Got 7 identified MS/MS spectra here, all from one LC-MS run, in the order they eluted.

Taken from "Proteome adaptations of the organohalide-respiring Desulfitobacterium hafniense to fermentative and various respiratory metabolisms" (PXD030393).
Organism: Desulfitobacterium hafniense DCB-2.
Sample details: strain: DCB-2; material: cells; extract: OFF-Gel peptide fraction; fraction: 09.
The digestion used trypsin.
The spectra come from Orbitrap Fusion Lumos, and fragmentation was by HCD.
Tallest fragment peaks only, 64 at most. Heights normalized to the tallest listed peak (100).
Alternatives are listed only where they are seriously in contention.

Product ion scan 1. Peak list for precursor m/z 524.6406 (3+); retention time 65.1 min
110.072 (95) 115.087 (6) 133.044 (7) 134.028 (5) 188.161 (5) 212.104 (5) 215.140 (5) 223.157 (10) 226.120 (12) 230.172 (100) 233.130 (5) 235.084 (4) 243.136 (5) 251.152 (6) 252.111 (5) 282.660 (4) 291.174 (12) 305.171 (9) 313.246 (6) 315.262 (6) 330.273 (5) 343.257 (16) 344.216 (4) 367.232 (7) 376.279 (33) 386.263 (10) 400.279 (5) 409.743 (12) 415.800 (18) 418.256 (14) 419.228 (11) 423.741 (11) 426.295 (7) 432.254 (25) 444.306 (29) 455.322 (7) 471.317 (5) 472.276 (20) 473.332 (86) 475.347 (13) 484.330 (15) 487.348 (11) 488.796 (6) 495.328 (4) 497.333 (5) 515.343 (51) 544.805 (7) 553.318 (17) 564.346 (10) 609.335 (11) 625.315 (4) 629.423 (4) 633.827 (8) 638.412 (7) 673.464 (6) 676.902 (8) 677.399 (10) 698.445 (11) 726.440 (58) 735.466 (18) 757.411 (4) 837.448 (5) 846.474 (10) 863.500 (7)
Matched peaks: {"376.279": "y1 +K[TMT6plex]", "475.347": "y2 +V", "638.412": "y3 +Y", "735.466": "y4 +P", "344.216": "b1 +[TMT6plex]-N", "472.276": "b2 +Q", "609.335": "b3 +H", "305.171": "b3++", "837.448": "b5 +LD", "419.228": "b5++", "110.072": "imm H", "230.172": "intact tag"}
Shortlist:
  [TMT6plex]-NQHLDPYVK[TMT6plex]	very high
Protein: Sigma54 specific transcriptional regulator, Fis family (Dhaf_0585, B8FV05)

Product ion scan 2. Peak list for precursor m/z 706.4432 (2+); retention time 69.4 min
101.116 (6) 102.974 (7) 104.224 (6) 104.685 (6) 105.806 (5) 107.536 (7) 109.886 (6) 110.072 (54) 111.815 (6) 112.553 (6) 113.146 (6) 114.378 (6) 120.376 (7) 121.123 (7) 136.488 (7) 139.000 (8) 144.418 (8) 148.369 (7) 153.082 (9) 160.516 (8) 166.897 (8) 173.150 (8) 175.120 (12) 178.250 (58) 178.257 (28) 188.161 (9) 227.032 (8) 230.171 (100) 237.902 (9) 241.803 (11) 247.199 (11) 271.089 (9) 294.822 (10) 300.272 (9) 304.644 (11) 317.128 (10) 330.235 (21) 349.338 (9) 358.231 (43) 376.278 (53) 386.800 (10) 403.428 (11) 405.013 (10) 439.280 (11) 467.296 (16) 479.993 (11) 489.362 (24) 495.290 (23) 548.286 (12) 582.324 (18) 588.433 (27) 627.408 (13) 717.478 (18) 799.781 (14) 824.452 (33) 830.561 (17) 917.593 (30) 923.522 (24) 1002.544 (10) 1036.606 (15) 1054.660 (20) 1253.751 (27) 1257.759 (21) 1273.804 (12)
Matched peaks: {"376.278": "y1 +K[TMT6plex]", "489.362": "y2 +L", "588.433": "y3 +V", "717.478": "y4 +E", "830.561": "y5 +L", "917.593": "y6 +S", "1054.660": "y7 +H", "358.231": "b1 +[TMT6plex]-Q", "495.290": "b2 +H", "582.324": "b3 +S", "824.452": "b5 +LE", "923.522": "b6 +V", "1036.606": "b7 +L", "330.235": "a1", "467.296": "a2", "110.072": "imm H", "230.171": "intact tag"}
Shortlist:
  [TMT6plex]-QHSLEVLK[TMT6plex]	very high
Protein: Spermatogenesis-associated protein 20-like TRX domain-containing protein (Dhaf_3335, B8G2K3)

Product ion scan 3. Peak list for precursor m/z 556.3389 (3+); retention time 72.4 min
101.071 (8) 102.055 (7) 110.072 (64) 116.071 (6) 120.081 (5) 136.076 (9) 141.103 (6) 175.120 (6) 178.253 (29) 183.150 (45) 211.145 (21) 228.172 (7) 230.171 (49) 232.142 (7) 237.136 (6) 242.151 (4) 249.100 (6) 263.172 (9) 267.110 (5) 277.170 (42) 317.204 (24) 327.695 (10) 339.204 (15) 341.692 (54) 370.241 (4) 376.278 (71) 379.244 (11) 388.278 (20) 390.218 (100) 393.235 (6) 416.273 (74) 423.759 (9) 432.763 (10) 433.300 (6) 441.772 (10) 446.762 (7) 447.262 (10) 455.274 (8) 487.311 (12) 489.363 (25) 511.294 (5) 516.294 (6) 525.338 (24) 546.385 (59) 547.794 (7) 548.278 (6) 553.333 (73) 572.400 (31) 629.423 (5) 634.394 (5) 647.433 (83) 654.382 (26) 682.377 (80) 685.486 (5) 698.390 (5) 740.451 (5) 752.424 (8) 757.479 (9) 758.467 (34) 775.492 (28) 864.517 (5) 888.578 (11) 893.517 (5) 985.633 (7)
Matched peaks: {"376.278": "y1 +K[TMT6plex]", "489.363": "y2 +L", "546.385": "y3 +G", "647.433": "y4 +T", "775.492": "y5 +Q", "888.578": "y6 +L", "985.633": "y7 +P", "317.204": "b1 +[TMT6plex]-S", "416.273": "b2 +V", "553.333": "b3 +H", "277.170": "b3++", "682.377": "b4 +E", "341.692": "b4++", "390.218": "b5++ +P", "446.762": "b6++ +L", "629.423": "y4-H2O", "757.479": "y5-H2O", "758.467": "y5-NH3", "379.244": "y5-H2O++", "388.278": "a2", "525.338": "a3", "654.382": "a4", "183.150": "int(PL-CO)", "211.145": "int(PL)", "237.136": "int(VH)", "242.151": "int(LQ)", "249.100": "int(HE-H2O)", "267.110": "int(HE)", "339.204": "int(PLQ)", "101.071": "imm Q", "102.055": "imm E", "110.072": "imm H", "230.171": "intact tag"}
Shortlist:
  [TMT6plex]-SVHEPLQTGLK[TMT6plex]	very high
Protein: ATP synthase subunit alpha (atpA, B8FZ36)

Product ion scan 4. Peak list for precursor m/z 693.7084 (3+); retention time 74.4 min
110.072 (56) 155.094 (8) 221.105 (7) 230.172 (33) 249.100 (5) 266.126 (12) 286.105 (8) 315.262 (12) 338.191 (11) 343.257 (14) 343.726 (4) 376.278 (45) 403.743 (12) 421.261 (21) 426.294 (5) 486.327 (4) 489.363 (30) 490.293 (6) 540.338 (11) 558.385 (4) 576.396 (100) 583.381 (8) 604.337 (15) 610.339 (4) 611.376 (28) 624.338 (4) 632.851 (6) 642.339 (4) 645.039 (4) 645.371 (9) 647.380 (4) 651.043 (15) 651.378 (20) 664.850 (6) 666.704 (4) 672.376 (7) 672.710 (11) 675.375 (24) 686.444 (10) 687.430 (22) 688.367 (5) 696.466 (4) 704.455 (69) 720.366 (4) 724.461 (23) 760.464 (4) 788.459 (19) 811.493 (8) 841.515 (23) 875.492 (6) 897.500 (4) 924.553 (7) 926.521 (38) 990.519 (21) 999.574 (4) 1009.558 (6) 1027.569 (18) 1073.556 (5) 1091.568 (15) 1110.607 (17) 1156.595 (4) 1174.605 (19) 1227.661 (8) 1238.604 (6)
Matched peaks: {"376.278": "y1 +K[TMT6plex]", "489.363": "y2 +L", "576.396": "y3 +S", "704.455": "y4 +Q", "841.515": "y5 +H", "421.261": "y5++", "343.257": "b1 +[TMT6plex]-L", "490.293": "b2 +M[Oxidation]", "604.337": "b3 +N", "675.375": "b4 +A", "788.459": "b5 +I", "875.492": "b6 +S", "990.519": "b7 +D", "1091.568": "b8 +T", "1238.604": "b9 +M[Oxidation]", "558.385": "y3-H2O", "686.444": "y4-H2O", "687.430": "y4-NH3", "343.726": "y4-H2O++", "924.553": "y6-CH4SO", "1227.661": "y9-CH4SO", "426.294": "b2-CH4SO", "540.338": "b3-CH4SO", "611.376": "b4-CH4SO", "724.461": "b5-CH4SO", "811.493": "b6-CH4SO", "926.521": "b7-CH4SO", "1027.569": "b8-CH4SO", "1073.556": "b8-H2O", "1174.605": "b9-CH4SO", "315.262": "a1", "647.380": "a4", "760.464": "a5", "672.376": "parent-CH4SO+++", "266.126": "int(HQ)", "110.072": "imm H", "230.172": "intact tag", "672.710": "parent-CH4SO+++ M+1"}
Shortlist:
  [TMT6plex]-LM[Oxidation]NAISDTM[Oxidation]HQSLK[TMT6plex]	very high
Protein: GntR domain protein (Dhaf_3405, B8FPJ1)

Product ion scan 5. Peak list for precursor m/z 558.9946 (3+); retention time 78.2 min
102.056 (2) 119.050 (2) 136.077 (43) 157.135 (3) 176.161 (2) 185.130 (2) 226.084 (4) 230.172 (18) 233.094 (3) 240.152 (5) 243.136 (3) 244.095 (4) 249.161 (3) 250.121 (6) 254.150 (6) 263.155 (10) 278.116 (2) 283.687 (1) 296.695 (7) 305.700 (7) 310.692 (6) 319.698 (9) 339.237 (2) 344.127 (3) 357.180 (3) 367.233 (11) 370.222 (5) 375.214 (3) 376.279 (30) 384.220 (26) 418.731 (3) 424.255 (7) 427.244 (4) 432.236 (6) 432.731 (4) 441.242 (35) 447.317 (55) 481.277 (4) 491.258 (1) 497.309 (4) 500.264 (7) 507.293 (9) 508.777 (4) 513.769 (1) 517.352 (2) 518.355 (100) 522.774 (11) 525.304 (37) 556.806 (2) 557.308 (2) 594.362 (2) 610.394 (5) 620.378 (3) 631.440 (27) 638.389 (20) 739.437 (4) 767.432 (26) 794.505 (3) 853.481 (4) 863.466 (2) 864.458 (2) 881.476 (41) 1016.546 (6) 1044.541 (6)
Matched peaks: {"376.279": "y1 +K[TMT6plex]", "447.317": "y2 +A", "518.355": "y3 +A", "631.440": "y4 +L", "794.505": "y5 +Y", "367.233": "b1 +[TMT6plex]-H", "424.255": "b2 +G", "525.304": "b3 +T", "263.155": "b3++", "638.389": "b4 +L", "319.698": "b4++", "767.432": "b5 +E", "384.220": "b5++", "881.476": "b6 +N", "441.242": "b6++", "1044.541": "b7 +Y", "522.774": "b7++", "507.293": "b3-H2O", "254.150": "b3-H2O++", "620.378": "b4-H2O", "310.692": "b4-H2O++", "375.214": "b5-H2O++", "863.466": "b6-H2O", "432.236": "b6-H2O++", "432.731": "b6-NH3++", "513.769": "b7-H2O++", "339.237": "a1", "497.309": "a3", "610.394": "a4", "739.437": "a5", "853.481": "a6", "1016.546": "a7", "157.135": "int(LA-CO)", "185.130": "int(LA)", "226.084": "int(EN-H2O)", "243.136": "int(LE)", "244.095": "int(EN)", "250.121": "int(NY-CO)", "278.116": "int(NY)", "357.180": "int(LEN)", "102.056": "imm E", "136.077": "imm Y", "230.172": "intact tag"}
Shortlist:
  [TMT6plex]-HGTLENYLAAK[TMT6plex]	very high
Protein: UDP-N-acetylmuramoylalanine--D-glutamate ligase (murD, B8FT58)

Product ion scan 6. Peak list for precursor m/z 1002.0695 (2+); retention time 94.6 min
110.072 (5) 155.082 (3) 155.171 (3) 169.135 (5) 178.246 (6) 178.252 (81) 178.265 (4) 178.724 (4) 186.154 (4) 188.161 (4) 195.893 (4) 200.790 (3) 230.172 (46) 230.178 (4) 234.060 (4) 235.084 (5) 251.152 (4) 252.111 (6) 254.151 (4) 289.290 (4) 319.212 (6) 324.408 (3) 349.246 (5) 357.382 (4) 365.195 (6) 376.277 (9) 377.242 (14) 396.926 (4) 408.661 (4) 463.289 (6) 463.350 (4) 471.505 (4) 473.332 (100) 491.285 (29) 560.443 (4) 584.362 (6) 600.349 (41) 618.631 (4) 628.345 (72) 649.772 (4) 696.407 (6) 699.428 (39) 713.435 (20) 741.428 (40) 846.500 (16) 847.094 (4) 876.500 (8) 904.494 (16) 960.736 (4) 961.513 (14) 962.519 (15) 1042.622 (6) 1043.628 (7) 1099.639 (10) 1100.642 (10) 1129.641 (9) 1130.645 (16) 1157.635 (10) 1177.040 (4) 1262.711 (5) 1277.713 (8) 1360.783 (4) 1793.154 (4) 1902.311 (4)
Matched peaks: {"376.277": "y1 +K[TMT6plex]", "473.332": "y2 +P", "699.428": "y4 +PE", "846.500": "y5 +F", "1042.622": "y7 +PV", "1099.639": "y8 +G", "1262.711": "y9 +Y", "377.242": "b1 +[TMT6plex]-F", "491.285": "b2 +N", "628.345": "b3 +H", "741.428": "b4 +L", "904.494": "b5 +Y", "961.513": "b6 +G", "1157.635": "b8 +PV", "584.362": "y3-H2O", "349.246": "a1", "463.289": "a2", "600.349": "a3", "713.435": "a4", "876.500": "a5", "1129.641": "a8", "155.082": "int(GP)", "251.152": "int(HL)", "252.111": "int(NH)", "254.151": "int(GPV)", "365.195": "int(NHL)", "110.072": "imm H", "230.172": "intact tag", "962.519": "b6 M+1", "1043.628": "y7 M+1", "1100.642": "y8 M+1"}
Shortlist:
  [TMT6plex]-FNHLYGPVFPEPK[TMT6plex]	very high
Protein: Tryptophan--tRNA ligase (Dhaf_3426, B8FPL2)

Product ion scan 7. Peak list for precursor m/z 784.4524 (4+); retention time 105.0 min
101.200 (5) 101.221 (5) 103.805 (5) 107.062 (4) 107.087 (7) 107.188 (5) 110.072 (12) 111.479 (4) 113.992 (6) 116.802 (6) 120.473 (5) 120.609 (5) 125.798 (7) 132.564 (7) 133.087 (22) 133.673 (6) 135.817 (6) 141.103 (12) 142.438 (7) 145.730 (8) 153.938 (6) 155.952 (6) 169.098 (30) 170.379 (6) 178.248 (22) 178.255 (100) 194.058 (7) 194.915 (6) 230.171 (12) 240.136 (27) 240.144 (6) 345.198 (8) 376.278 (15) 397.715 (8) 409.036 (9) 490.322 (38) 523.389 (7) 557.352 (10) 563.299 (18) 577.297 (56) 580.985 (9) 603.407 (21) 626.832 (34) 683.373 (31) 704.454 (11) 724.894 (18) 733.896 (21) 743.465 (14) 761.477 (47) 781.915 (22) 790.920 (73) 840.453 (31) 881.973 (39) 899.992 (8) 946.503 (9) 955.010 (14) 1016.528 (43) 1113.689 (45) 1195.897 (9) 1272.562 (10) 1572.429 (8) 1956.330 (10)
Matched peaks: {"376.278": "y1 +K[TMT6plex]", "490.322": "y2 +N", "603.407": "y3 +L", "704.454": "y4 +T", "761.477": "y5 +G", "1113.689": "y9", "557.352": "y9++", "345.198": "b1 +[TMT6plex]-D", "1016.528": "b9", "577.297": "b10++ +H", "626.832": "b11++ +V", "683.373": "b12++ +L", "733.896": "b13++ +T", "790.920": "b14++ +N", "840.453": "b15++ +V", "955.010": "b17++ +TQ", "743.465": "y5-H2O", "724.894": "b13-H2O++", "781.915": "b14-H2O++", "881.973": "b16-H2O++", "946.503": "b17-NH3++", "141.103": "int(PA-CO)", "169.098": "int(PA)", "240.136": "int(PAA)", "110.072": "imm H", "230.171": "intact tag"}
Shortlist:
  [TMT6plex]-DAATTAQGAHVLTNVTQIPAALGTLNK[TMT6plex]	very high
Protein: Phage-like element pbsx protein XkdK (Dhaf_4803, B8FZ46)